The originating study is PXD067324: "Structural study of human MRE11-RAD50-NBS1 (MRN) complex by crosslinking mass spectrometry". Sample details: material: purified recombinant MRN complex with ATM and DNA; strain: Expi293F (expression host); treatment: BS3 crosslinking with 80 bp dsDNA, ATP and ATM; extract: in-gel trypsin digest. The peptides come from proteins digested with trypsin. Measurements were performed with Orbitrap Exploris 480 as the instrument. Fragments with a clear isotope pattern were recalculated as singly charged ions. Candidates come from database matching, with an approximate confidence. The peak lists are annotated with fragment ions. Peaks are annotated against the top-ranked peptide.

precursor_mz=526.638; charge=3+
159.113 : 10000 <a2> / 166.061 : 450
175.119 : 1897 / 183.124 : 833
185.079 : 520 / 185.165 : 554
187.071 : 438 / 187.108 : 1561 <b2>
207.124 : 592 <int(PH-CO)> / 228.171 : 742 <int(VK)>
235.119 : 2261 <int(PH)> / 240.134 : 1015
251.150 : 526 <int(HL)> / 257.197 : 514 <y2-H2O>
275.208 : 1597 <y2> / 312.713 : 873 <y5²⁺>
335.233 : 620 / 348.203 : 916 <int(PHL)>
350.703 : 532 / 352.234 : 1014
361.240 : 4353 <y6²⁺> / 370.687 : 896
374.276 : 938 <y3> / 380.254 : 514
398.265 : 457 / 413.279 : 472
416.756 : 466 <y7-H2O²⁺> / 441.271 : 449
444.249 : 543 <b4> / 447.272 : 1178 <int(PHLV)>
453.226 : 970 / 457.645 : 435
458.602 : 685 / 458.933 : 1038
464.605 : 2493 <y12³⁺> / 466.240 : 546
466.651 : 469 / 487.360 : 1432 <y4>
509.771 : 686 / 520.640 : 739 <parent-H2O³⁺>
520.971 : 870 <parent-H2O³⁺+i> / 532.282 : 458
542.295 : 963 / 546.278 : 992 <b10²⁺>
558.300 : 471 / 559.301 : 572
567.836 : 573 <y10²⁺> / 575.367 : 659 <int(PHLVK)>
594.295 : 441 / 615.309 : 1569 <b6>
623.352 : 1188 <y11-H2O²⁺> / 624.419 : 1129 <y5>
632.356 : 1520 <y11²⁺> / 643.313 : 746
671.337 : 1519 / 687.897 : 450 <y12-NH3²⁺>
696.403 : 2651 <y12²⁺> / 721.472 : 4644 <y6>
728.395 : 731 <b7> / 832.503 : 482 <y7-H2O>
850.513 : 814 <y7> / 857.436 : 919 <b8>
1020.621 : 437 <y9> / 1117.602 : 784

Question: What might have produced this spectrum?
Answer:
- SVKENGLEPHLVKK: confident